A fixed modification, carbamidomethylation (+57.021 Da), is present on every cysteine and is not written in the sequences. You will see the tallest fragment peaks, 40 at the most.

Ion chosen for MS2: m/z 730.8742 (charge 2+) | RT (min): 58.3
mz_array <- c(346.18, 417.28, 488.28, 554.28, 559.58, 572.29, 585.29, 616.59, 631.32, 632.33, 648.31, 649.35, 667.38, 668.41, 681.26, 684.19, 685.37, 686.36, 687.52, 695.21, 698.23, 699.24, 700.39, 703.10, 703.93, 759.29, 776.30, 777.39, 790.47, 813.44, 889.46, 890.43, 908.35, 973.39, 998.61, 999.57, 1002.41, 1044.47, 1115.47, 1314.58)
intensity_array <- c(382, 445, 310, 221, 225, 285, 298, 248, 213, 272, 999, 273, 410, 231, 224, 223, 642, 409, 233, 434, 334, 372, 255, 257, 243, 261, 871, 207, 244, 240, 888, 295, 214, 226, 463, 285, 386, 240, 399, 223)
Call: SLEELLQCAAAQK (firm)
Modified residues: only the fixed ones
Chemical formula: C61H105N17O22S
Monoisotopic mass: 1459.7341 Da
Error: -0.2 ppm
Matched intensity: 61%
Backbone bonds with an ion: 8 of 12
Protein: Uncharacterized protein (TCDM_02918, V5DLN7)
Position in protein: 936-948
Taxon: Trypanosoma cruzi
Neutral mass: 1459.734 Da
Order not fixed by the main ion series: S1-E4, A11-Q12
Fragment matches: y_6 = 648.31; y_8 = 889.46; y_7 = 776.30; b_6 = 685.37; y_4 = 417.28; b_6-18 = 667.38; b_10 = 1115.47; y_9 = 1002.41; y_3 = 346.18; y_5 = 488.28; y_8 iso1 = 890.43; b_5 = 572.29; y_6 iso1 = 649.35; y_7-17 = 759.29; b_7 = 813.44; b_9 = 1044.47; b_6-18 iso1 = 668.41; b_8 = 973.39; b_12 = 1314.58; b_5-18 = 554.28; y_7 iso1 = 777.39

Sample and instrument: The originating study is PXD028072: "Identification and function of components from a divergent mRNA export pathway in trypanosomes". Biological source: Trypanosoma cruzi Dm28c. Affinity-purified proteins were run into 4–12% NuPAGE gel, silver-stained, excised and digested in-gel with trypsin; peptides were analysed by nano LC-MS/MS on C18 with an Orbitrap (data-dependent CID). Conditions of this sample: strain: Dm28c; genotype: wild type. The enzyme used for digestion was trypsin. Instrument = LTQ Orbitrap XL ETD. The fragment scans are low resolution (about ±0.5 m/z).